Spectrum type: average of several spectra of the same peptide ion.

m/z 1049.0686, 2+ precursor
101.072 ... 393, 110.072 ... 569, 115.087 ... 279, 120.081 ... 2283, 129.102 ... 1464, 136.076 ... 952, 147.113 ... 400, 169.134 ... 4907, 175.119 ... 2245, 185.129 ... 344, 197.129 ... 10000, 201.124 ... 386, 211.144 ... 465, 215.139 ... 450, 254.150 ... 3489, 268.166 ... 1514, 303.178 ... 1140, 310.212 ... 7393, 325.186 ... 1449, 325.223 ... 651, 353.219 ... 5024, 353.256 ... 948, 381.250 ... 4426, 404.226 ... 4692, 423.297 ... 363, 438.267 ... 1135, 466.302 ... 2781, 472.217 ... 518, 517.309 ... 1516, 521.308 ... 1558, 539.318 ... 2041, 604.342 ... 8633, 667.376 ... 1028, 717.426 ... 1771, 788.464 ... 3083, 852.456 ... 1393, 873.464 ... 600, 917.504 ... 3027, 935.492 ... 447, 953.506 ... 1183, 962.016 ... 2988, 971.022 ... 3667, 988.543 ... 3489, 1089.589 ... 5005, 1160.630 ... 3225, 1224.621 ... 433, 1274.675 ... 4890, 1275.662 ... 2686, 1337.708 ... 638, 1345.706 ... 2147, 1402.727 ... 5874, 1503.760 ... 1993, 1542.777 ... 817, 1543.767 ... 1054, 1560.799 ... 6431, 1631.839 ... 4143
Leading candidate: (+43.01)-IPVIAGTGANATAEAISLTQR (confidence 0.99)
Formula: C89H153N27O31
Matched intensity: 86%
Bonds covered: 19 of 20
Protein's organism: Escherichia coli
Order not shown by the fragments: G6-T7
Fragment matches: y(1) (175.119), y(2) (303.178), y(3) (404.226), y(4) (517.309), y(5) (604.342), y(6) (717.426), y(7) (788.464), y(8) (917.504), y(9) (988.543), y(10) (1089.589), y(11) (1160.630), y(12) (1274.675), y(13) (1345.706), y(14) (1402.727), y(16) (1560.799), y(17) (1631.839), y(20)^2 (971.022), b(2) (254.150), b(3) (353.219), b(4) (466.302), y(16)-H2O (1542.777), y(16)-NH3 (1543.767), y(20)-H2O^2 (962.016), a(1) (129.102), a(3) (325.223), int. PV-CO (169.134), int. IA (185.129), int. PV (197.129), int. IS (201.124), int. LT (215.139), int. PVI (310.212), int. PVIA (381.250), int. PVIAG (438.267), int. PVIAGT (539.318), imm(Q) (101.072), y(12) 13C (1275.662)

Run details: Sample organism: Escherichia coli. How were the ions fragmented? By HCD.